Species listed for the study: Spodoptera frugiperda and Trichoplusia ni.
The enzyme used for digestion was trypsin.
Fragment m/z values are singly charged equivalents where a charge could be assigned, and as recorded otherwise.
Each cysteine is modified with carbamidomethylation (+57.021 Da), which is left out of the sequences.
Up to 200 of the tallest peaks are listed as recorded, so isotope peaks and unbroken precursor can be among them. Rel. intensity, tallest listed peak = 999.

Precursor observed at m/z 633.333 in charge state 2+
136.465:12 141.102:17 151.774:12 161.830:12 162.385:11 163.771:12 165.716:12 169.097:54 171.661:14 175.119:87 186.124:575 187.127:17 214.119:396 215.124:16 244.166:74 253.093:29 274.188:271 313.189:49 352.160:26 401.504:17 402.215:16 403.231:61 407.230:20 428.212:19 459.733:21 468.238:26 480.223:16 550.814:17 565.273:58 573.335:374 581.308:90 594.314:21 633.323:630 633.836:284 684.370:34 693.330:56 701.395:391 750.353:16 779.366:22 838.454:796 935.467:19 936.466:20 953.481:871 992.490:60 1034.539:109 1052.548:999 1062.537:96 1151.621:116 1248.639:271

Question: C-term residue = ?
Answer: Residue: arginine (R).

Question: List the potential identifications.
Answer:
#1 NVVDHQGIEVR 99%

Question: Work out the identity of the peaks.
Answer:
- 175.12: y1
- 186.12: a2
- 187.13: a2 iso1
- 214.12: b2
- 215.12: b2 iso1
- 253.09: DH internal
- 274.19: y2
- 313.19: b3
- 352.16: VDH internal
- 403.23: y3
- 428.21: b4
- 468.24: y8-18^2
- 480.22: VDHQ internal
- 565.27: b5
- 573.34: y5
- 684.37: y6-17
- 693.33: b6
- 701.40: y6
- 750.35: b7
- 838.45: y7
- 935.47: y8-18
- 936.47: y8-18 iso1
- 953.48: y8
- 992.49: b9
- 1034.54: y9-18
- 1052.55: y9
- 1151.62: y10

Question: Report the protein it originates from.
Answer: Large ribosomal subunit protein bL19m (LOC113499341, A0A7E5W518, Trichoplusia ni), residues 142 to 152.

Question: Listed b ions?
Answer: b2, b3, b4, b5, b6, b7 and b9.

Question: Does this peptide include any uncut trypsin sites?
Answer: No site was missed.

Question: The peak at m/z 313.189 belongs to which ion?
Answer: m/z 313.189 = b3; the first 3 residues (NVV), charge 1+.